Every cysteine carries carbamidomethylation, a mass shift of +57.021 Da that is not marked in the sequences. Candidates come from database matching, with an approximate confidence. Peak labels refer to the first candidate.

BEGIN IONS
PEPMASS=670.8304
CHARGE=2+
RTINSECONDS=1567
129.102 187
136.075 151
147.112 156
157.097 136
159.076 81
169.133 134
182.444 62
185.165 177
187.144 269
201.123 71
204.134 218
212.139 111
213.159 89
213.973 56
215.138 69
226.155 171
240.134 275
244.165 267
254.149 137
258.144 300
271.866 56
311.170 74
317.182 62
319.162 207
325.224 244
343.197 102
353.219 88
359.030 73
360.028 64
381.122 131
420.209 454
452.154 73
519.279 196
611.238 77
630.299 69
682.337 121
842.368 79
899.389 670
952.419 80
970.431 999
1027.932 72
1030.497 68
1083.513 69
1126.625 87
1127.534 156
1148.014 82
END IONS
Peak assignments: 147.112: y1 +K, 204.134: y2 +G, 319.162: y3 +D, 420.209: y4 +T, 519.279: y5 +V, 682.337: y6 +Y, 842.368: y7 +C, 899.389: y8 +G, 970.431: y9 +A, 1083.513: y10 +I, 157.097: b2 +VG, 258.144: b3 +T, 952.419: y9-H2O, 240.134: b3-H2O, 353.219: b4-H2O, 129.102: a2, 159.076: internal-GT, 187.144: internal-TI-CO, 201.123: internal-VT, 215.138: internal-TI, 343.197: internal-GTIA, 381.122: internal-GCY, 136.075: Imm-Y
Suggested sequence: VGTIAGCYVTDGK (prob. 0.99)
PTMs: only the fixed ones | Formula: C57H93N15O20S | Calculated monoisotopic mass: 1339.6442 Da | Precursor error: +1.5 ppm | Matched intensity: 67% | Precursor neutral mass: 1339.646 Da | Order taken from the database: V1-G2

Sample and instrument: For digestion, trypsin was used. Acquired on Q Exactive HF with HCD.